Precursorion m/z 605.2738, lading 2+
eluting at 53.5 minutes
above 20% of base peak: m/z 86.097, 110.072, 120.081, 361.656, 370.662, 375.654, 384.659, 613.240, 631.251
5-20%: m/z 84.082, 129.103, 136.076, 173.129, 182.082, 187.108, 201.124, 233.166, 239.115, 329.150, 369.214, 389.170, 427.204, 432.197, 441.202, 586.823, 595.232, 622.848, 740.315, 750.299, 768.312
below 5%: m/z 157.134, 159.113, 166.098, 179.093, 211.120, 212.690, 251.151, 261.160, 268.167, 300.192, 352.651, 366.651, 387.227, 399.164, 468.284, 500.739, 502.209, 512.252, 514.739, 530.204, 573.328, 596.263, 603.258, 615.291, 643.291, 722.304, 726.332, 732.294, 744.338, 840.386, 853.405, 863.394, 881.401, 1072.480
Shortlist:
  HTMSSSHLFY: confident, 99%
Mods: none
Chemical formula: C54H76N14O16S
Theoretical neutral mass: 1208.5284 Da
Error: +3.8 ppm
Cleavages seen: 7 of 9
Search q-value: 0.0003
Protein: Insulin-like growth factor 1 (IGF1, P05019)
Location: 25-34
Assigned peaks:
imm(L/I): 86.10
imm(H): 110.07
imm(F): 120.08
imm(Y): 136.08
y1: 182.08
a2: 211.12
int LF-CO: 233.17
b2: 239.12
int HL: 251.15
int LF: 261.16
y2: 329.15
b7-H2O++: 375.65
b7++: 384.66
int SSSH: 399.16
b8-H2O++: 432.20
b8++: 441.20
b9++: 514.74
precursor-H2O++: 596.26
a6: 603.26
b6-H2O: 613.24
b6: 631.25
a7: 740.32
b7-H2O: 750.30
b7: 768.31
y7: 840.39
a8: 853.41
b8: 881.40
y9: 1072.48

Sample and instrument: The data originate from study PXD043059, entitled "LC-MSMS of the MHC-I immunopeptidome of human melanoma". The analysed material came from Homo sapiens. The sample: extract: MHC class I immunoprecipitated peptides. Digestion protocol: none (no protease). Acquisition was done on orbitrap.